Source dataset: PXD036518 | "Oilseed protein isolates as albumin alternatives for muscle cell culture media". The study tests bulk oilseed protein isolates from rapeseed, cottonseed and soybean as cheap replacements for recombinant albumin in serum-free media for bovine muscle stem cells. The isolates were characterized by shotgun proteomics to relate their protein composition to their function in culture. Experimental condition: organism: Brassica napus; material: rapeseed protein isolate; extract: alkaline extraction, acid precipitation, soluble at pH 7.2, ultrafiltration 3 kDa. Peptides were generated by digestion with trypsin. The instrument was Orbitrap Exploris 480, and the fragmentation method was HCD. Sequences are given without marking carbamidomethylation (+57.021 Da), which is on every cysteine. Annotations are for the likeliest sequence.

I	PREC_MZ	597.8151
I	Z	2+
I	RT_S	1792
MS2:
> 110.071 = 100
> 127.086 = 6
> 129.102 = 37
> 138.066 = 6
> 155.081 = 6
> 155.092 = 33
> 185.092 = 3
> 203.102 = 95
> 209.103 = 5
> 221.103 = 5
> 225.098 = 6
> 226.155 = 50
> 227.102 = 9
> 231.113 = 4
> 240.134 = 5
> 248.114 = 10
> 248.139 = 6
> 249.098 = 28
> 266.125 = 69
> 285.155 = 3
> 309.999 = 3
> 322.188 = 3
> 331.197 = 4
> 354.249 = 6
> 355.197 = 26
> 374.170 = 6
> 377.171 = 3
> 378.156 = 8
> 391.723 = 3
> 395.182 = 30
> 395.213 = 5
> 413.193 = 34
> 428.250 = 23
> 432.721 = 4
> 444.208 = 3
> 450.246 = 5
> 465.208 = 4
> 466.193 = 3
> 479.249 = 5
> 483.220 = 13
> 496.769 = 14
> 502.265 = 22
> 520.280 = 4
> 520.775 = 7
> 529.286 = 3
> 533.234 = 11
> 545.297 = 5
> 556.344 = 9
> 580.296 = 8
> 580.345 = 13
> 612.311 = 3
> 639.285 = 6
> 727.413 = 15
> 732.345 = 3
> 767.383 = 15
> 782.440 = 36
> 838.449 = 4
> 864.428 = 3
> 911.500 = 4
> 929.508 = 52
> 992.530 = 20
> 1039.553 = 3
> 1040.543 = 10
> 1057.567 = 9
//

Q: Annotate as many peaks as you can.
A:
  110.071 imm. H
  185.092 y2-H2O
  203.102 y2
  226.155 internal KP
  227.102 internal PE
  248.114 b2-H2O
  249.098 b2-NH3
  266.125 b2
  331.197 y3
  354.249 internal KPK
  355.197 internal PEK
  374.170 internal FPE
  391.723 y7^2
  395.182 b3-H2O
  413.193 b3
  428.250 y4
  432.721 b7^2
  496.769 b8^2
  502.265 internal FPEK
  520.280 y9-H2O^2
  520.775 y9-NH3^2
  529.286 y9^2
  545.297 b9^2
  556.344 y5
  580.345 internal PEKPK
  639.285 b5
  767.383 b6
  782.440 y7
  864.428 b7
  911.500 y8-H2O
  929.508 y8
  992.530 b8
  1039.553 y9-H2O
  1040.543 y9-NH3
  1057.567 y9

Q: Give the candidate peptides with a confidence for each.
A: HQFPEKPKPS
P(correct): 99%